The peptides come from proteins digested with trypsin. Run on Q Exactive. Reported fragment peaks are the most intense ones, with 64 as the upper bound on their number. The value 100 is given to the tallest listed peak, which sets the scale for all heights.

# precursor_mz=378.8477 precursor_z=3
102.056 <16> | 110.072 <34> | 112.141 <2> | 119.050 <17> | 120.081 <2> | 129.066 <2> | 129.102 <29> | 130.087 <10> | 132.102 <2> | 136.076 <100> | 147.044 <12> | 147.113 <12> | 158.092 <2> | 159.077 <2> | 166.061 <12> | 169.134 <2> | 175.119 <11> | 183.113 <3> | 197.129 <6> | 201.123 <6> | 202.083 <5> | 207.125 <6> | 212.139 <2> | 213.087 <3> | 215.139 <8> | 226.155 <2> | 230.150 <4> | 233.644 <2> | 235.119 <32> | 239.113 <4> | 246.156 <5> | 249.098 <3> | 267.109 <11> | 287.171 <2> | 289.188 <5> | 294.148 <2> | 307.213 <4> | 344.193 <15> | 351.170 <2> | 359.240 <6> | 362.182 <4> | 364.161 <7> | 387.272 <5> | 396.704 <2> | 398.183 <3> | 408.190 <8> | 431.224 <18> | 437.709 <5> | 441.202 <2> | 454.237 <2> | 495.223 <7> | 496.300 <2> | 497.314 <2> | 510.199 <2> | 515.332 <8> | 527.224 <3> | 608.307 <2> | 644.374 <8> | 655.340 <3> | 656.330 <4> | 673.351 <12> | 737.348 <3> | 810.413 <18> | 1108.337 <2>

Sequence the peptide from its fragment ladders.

The neutral mass is 1133.521 Da for the 3+ precursor at m/z 378.8477.

y ions in order from the C-terminus, measured from water plus a proton (19.018):
y1 147.113: +128.095 = K
y2 294.148: +147.035 = M(+15.99)
y3 351.170: +57.022 = G
y4 408.190: +57.020 = G
y5 495.223: +87.033 = S
y6 608.307: +113.084 = L/I
y7 737.348: +129.041 = E
MH+ - last y ion: 397.18 = a gap (residues unknown)

We read the b series from the N-terminus, starting from a proton (1.007):
b ion 398.183: +397.176 = a gap (residues unknown)
b ion 527.224: +129.041 = E

What the steps support is <397.176>ELSGGM(+15.99)K; they leave the rest open. Each L may be isoleucine.

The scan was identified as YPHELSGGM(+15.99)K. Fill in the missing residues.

The gap of 397.176 is YPH, calculated 397.175.
Peptide mass: 1133.518 Da (calculated).

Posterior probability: 0.99
Interpreted peaks: y1 +K (147.113) | y2 +M(+15.99) (294.148) | y3 +G (351.170) | y4 +G (408.190) | y5 +S (495.223) | y6 +L (608.307) | y7 +E (737.348) | y8++ +H (437.709) | b3 +YPH (398.183) | b4 +E (527.224) | y1-H2O (129.102) | y1-NH3 (130.087) | y2-CH4SO (230.150) | y3-CH4SO (287.171) | y4-CH4SO (344.193) | y5-CH4SO (431.224) | y7-CH4SO (673.351) | y8-CH4SO (810.413) | int. SGG (202.083) | int. PHE (364.161) | imm E (102.056) | imm H (110.072) | imm Y (136.076)